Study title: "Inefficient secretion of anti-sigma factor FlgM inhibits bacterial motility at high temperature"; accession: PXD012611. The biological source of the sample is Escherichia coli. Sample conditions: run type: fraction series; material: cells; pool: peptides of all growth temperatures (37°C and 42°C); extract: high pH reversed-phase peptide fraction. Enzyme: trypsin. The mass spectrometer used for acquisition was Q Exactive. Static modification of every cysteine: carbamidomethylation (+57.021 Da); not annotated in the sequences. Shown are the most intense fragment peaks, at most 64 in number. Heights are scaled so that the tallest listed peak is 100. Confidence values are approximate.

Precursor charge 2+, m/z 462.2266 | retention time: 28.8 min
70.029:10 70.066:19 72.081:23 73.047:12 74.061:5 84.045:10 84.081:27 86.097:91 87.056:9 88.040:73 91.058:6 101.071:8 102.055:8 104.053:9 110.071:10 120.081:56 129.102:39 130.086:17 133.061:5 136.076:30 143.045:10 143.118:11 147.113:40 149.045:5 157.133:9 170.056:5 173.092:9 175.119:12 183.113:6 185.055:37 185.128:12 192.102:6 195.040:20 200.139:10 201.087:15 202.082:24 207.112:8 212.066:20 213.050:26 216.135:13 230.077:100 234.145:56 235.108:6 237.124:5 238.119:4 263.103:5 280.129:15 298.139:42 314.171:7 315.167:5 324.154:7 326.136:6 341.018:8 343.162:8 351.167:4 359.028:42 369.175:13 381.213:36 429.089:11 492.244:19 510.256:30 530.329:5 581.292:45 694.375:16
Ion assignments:
y1 +K 147.11
y2 +S 234.15
y3 +F 381.21
y4 +E 510.26
y5 +A 581.29
y6 +L 694.38
b2 +DN 230.08
b3 +L 343.16
y1-H2O 129.10
y1-NH3 130.09
y2-H2O 216.14
y4-H2O 492.24
b2-H2O 212.07
b2-NH3 213.05
b3-NH3 326.14
a1 88.04
a2 202.08
a3 315.17
internal-LA-CO 157.13
internal-AE-CO 173.09
internal-LA 185.13
internal-AE 201.09
internal-FS-CO 207.11
internal-FS 235.11
internal-LAE 314.17
imm(E-H2O) 84.05
imm(K-NH3) 84.08
imm(L/I) 86.10
imm(N) 87.06
imm(E) 102.06
imm(F) 120.08
Shortlist: {"DNLAEFSK": 0.99}
Elemental formula: C40H62N10O15 | Calculated monoisotopic mass: 922.4396 Da | Bond coverage: 6 of 7 | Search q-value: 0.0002 | Protein match: D-galactose/methyl-galactoside binding periplasmic protein MglB (mglB, P0AEE5) | Protein positions: 324-331 | Organism: Escherichia coli | Measured neutral mass: 922.439 Da | Residues the ladder does not order: D1-N2